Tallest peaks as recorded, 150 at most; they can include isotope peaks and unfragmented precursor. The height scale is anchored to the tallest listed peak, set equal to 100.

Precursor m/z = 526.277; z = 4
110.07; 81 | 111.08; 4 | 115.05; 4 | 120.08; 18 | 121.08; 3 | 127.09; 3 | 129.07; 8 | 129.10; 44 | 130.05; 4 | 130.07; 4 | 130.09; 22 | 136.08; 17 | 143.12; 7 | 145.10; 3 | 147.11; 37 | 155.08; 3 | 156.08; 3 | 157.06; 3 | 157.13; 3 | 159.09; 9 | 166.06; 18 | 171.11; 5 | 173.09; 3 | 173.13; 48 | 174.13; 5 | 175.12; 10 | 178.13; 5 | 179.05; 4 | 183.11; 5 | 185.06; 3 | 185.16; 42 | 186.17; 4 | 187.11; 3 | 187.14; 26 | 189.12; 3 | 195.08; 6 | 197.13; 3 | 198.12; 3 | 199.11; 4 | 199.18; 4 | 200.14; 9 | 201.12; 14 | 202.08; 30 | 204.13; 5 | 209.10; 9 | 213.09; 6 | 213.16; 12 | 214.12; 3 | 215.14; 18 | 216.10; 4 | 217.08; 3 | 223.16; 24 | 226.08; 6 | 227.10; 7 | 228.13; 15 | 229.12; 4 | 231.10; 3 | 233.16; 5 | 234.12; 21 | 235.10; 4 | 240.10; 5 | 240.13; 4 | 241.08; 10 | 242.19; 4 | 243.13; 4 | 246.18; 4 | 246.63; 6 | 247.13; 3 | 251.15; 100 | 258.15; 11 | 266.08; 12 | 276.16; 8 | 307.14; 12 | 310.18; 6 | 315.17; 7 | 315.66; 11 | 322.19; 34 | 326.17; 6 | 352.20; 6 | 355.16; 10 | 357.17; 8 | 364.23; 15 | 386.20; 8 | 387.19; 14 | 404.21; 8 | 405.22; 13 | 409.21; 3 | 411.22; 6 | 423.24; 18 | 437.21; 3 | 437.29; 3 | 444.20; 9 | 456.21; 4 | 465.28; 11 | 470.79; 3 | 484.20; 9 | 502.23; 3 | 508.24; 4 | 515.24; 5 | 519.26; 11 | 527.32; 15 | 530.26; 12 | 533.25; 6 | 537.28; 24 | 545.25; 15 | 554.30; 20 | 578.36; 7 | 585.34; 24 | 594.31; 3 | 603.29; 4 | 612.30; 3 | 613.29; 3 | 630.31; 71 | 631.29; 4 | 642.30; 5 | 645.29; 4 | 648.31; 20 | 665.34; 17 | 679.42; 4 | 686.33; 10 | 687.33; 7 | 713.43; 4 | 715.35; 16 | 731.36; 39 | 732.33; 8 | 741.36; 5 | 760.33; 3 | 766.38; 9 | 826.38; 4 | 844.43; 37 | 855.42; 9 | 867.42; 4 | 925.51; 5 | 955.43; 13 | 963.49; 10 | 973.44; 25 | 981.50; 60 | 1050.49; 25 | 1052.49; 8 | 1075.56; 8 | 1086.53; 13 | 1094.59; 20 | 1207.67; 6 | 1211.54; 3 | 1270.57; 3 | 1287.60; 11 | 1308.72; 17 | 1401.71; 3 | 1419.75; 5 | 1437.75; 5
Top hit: LHATNQETILHLTPEQEK, probability 99%
Calculated monoisotopic mass: 2101.0804 Da
Explained intensity: 52%
Bond coverage: 15 of 17
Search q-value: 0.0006
Stretches of unproven order: L1-H2, H11-L12
Peak labels: 110.07 immonium H; 111.08 immonium H 13C; 129.10 y1-H2O; 130.09 y1-NH3; 145.10 int AT-CO; 147.11 y1; 155.08 int AT-H2O; 171.11 int TP-CO; 173.09 int AT; 187.14 int TI-CO; 197.13 int TI-H2O; 199.11 int TP; 209.10 int HA; 213.09 int ET-H2O; 215.14 int TI; 216.10 int TN; 223.16 a2; 227.10 int PE; 231.10 int ET; 251.15 b2; 258.15 y2-H2O; 276.16 y2; 307.14 y5-NH3^2+; 315.66 y5^2+; 322.19 b3; 352.20 int HLT; 355.16 int PEQ; 357.17 y6-H2O^2+; 364.23 int ILH; 386.20 y3-H2O; 387.19 y3-NH3; 404.21 y3; 405.22 b4-H2O; 423.24 b4; 456.21 int TPEQ; 465.28 int TILH; 484.20 int PEQE; 515.24 y4-H2O; 533.25 y4; 537.28 b5; 594.31 y15^3+; 612.30 y5-H2O; 613.29 y5-NH3; 630.31 y5; 648.31 b6-NH3; 665.34 b6; 731.36 y6; 963.49 y8-H2O; 981.50 y8; 1094.59 y9; 1207.67 y10; 1308.72 y11; 1419.75 y12-H2O; 1437.75 y12

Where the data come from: Organisms in this study: Spodoptera frugiperda and Trichoplusia ni. Experimental condition: strain: Sf21; material: cells; extract: tryptic peptides, high pH reversed-phase prefractionated; method: MaxQuant Andromeda peak list, HCD FTMS. Cleavage enzyme: trypsin. Processing: isotope clusters collapsed and converted to charge 1; other peaks left as measured.